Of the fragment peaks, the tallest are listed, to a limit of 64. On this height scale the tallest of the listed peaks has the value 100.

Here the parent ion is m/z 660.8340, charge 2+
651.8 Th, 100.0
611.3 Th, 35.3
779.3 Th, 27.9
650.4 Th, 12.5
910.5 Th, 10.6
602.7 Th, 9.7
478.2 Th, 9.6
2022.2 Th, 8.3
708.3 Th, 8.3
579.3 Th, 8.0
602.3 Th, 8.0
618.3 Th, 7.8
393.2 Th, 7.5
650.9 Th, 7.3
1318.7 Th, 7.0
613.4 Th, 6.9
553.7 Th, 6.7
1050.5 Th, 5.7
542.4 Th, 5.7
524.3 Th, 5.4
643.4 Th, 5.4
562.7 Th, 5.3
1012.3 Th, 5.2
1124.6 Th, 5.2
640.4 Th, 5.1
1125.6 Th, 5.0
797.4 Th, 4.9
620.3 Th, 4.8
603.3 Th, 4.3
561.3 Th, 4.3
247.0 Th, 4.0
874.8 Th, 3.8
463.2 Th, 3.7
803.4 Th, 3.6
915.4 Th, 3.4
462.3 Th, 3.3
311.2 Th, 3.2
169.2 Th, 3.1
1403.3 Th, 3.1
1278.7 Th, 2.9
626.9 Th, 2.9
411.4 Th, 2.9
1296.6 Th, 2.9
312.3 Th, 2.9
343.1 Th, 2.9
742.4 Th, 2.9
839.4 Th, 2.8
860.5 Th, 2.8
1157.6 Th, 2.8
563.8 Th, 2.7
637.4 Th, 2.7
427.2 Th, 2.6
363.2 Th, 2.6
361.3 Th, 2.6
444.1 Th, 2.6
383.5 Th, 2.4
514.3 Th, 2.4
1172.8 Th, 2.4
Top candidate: VPLTMAETDSEK
Confidence: confident, 99%
Modified residues: none; Calculated mass: 1319.6279 Da; Precursor error: +19.3 ppm; Share of listed intensity explained: 61%; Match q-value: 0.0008; Source protein: Oxidoreductase domain-containing protein (dnm_073740, A0A975BTD4); Taxon: Desulfonema magnum; Observed mass: 1319.653 Da; Order not fixed by the main ion series: L3-T4, S10-K12
Ions assigned: 169.2 [a2]; 363.2 [y3]; 393.2 [b4-18]; 411.4 [b4]; 478.2 [y4]; 514.3 [a5]; 524.3 [b5-18]; 542.4 [b5]; 561.3 [y5-18]; 562.7 [y10^2]; 579.3 [y5]; 602.3 [y11-18^2]; 611.3 [y11^2]; 613.4 [b6]; 651.8 [parent-18^2]; 708.3 [y6]; 742.4 [b7]; 779.3 [y7]; 910.5 [y8]; 1124.6 [y10]

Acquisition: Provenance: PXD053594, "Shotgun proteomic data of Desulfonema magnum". Source organism: Desulfonema magnum str. Montpellier. The sample: material: cells; medium: butyrate; extract: whole-cell lysate, in-solution tryptic digest (shotgun). Digestion was done with trypsin. Acquisition was done on Bruker Daltonics amaZon series. Low-resolution MS/MS; allow 0.5 m/z on fragment masses.